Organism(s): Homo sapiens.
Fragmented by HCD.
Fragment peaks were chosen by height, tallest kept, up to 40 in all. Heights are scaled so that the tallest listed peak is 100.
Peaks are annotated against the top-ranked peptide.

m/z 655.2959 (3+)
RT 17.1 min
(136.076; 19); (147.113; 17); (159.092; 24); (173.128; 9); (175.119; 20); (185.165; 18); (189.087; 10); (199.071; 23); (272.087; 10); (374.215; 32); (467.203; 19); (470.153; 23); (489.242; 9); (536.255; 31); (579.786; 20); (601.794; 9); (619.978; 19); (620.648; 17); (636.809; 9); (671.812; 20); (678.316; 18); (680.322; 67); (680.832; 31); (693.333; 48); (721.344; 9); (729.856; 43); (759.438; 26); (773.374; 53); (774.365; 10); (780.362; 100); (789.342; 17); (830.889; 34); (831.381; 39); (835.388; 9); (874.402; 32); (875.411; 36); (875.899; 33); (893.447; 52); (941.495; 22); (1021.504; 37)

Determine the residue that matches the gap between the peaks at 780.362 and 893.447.
Difference 113.085, in line with leucine or isoleucine (L/I) (residue mass 113.084).

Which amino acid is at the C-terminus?
Arginine, i.e. R.

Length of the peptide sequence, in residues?
18 residues in total.

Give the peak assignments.
780.362  y_7
680.322  y_12^2+
773.374  y_14^2+
893.447  y_8
693.333  y_6
729.856  y_13^2+
1021.504  y_9
830.889  y_15^2+
374.215  y_3
874.402  y_16^2+
199.071  b_2-H2O
579.786  y_10^2+
671.812  y_12-NH3^2+
175.119  y_1
467.203  SNHQ internal
189.087  a_2
489.242  y_4
636.809  y_11^2+
721.344  y_13-NH3^2+

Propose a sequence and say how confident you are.
ESSN[Deamidated]SVSNHQLSGFDQAR
Conf.: 99%

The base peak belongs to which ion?
The signal at m/z 780.362 corresponds to y_7, namely the last 7 residues (SGFDQAR), charge 1+.